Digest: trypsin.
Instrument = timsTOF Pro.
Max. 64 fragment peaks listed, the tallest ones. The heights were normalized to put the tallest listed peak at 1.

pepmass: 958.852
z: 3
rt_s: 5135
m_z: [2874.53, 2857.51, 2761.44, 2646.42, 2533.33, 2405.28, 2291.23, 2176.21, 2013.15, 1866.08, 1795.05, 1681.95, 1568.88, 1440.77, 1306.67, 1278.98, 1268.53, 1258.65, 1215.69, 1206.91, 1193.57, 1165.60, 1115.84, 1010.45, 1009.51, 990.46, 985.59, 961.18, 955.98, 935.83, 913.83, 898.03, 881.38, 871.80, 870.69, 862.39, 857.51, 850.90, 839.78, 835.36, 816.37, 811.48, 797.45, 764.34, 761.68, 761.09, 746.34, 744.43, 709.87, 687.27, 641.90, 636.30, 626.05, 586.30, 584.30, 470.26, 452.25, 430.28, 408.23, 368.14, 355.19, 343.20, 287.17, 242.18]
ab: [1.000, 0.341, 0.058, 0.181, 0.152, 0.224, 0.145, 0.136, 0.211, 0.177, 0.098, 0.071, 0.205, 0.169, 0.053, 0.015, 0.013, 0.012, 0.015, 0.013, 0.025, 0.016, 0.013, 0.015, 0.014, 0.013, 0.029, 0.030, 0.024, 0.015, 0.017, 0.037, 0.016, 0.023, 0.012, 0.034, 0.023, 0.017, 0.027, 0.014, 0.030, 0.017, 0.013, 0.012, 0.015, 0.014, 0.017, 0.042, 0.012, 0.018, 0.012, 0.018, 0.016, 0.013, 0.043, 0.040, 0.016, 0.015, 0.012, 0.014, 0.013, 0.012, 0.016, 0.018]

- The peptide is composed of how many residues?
  Residues: 25.

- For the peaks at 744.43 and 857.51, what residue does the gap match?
  Gap 113.08: leucine or isoleucine (L/I), residue mass 113.08.

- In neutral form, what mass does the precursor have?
  Neutral mass: 2873.534 Da; formula: (m/z − 1.00728) × 3.

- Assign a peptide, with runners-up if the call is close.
  IDLQNDYFAIIKPETQQINTVALAR
Confidence: firm, 99%

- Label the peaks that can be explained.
  IK internal 242.18 | KPE internal 355.19 | y4+ 430.28 | b4-H2O+ 452.25 | b4+ 470.26 | b5+ 584.30 | y7+ 744.43 | y8+ 857.51 | b7+ 862.39 | y16++ 898.03 | y9+ 985.59 | b17++ 1009.51 | b10+ 1193.57 | b22++ 1258.65 | b11+ 1306.67 | y13+ 1440.77 | y14+ 1568.88 | y15+ 1681.95 | y16+ 1795.05 | y17+ 1866.08 | y18+ 2013.15 | y19+ 2176.21 | y20+ 2291.23 | y21+ 2405.28 | y22+ 2533.33 | y23+ 2646.42 | y24+ 2761.44 | parent+ 2874.53

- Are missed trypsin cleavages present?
  Zero missed sites.

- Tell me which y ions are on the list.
  y4, y7, y8, y9, y13, y14, y15, y16, y17, y18, y19, y20, y21, y22, y23 and y24.